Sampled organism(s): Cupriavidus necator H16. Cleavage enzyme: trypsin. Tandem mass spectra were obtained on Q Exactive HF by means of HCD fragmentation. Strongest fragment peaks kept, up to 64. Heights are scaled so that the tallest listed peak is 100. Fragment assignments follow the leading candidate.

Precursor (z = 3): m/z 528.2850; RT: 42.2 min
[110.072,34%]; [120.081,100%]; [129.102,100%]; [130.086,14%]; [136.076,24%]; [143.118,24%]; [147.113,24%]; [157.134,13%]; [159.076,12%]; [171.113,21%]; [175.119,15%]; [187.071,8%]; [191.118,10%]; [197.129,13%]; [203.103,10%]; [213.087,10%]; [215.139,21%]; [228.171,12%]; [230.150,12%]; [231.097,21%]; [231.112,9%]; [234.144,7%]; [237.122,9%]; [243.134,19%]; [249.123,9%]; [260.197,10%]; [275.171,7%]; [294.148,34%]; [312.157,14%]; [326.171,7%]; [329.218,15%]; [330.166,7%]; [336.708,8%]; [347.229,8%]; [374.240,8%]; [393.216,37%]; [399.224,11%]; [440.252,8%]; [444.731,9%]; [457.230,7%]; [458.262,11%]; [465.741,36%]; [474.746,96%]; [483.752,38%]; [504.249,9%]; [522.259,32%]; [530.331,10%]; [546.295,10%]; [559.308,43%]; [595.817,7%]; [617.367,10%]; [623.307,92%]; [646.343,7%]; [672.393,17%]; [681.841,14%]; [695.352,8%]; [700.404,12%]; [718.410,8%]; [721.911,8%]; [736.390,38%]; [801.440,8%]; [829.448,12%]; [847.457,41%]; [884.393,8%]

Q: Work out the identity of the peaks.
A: 147.113 -> y1 +K, 294.148 -> y2 +M(+15.99), 393.216 -> y3 +V, 522.259 -> y4 +E, 623.307 -> y5 +T, 312.157 -> y5^2+, 736.390 -> y6 +L, 228.171 -> b2 +VK, 617.367 -> b5 +LEF, 718.410 -> b6 +T, 847.457 -> b7 +E, 595.817 -> b10^2+ +LTE, 129.102 -> y1-H2O, 130.086 -> y1-NH3, 230.150 -> y2-CH4SO, 329.218 -> y3-CH4SO, 458.262 -> y4-CH4SO, 504.249 -> y4-H2O, 559.308 -> y5-CH4SO, 672.393 -> y6-CH4SO, 801.440 -> y7-CH4SO, 700.404 -> b6-H2O, 829.448 -> b7-H2O, 197.129 -> int(LT-H2O), 203.103 -> int(TE-CO), 213.087 -> int(TE-H2O), 215.139 -> int(LT), 231.097 -> int(TE), 231.112 -> int(FT-H2O), 243.134 -> int(LE), 249.123 -> int(FT), 330.166 -> int(TEV), 120.081 -> immonium F

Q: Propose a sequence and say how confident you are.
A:
1) VKLEFTELTEVM(+15.99)K (0.99)

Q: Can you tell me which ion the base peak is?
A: The signal at m/z 120.081 is annotated immonium F: the immonium ion of phenylalanine.

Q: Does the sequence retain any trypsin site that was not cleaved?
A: n = 1; after K2.

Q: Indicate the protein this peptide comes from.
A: Aspartate--tRNA(Asp/Asn) ligase (aspS, Q0KEG8), residues 293 to 305.